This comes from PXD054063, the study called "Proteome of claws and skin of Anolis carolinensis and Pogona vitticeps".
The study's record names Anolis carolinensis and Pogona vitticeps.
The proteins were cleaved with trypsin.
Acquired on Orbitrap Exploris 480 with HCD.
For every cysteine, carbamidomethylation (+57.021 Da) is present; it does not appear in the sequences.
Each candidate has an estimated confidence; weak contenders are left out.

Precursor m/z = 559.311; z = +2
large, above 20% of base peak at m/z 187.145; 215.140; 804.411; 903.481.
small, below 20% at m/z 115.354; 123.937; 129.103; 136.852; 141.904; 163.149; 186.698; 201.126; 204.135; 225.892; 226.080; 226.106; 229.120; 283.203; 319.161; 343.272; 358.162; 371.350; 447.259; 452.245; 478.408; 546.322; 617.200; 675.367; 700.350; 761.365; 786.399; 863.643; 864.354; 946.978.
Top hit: TIVEEVKDGK, almost certain
Mods: none
Bonds covered: 7 of 9
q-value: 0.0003
Protein: Keratin, type I cytoskeletal 14 (LOC110074898, A0ABM5GRT0)
Organism: Pogona vitticeps
Measured neutral mass: 1116.607 Da
Order not shown by the fragments: T1-I2, G9-K10
Fragment matches: 187.145 = a2 | 903.481 = y8 | 215.140 = b2 | 804.411 = y7 | 675.367 = y6 | 129.103 = y1-H2O | 447.259 = y4 | 546.322 = y5 | 452.245 = y8 2+ | 204.135 = y2 | 358.162 = int VEE | 229.120 = int VE | 319.161 = y3 | 786.399 = y7-H2O | 201.126 = int VE-CO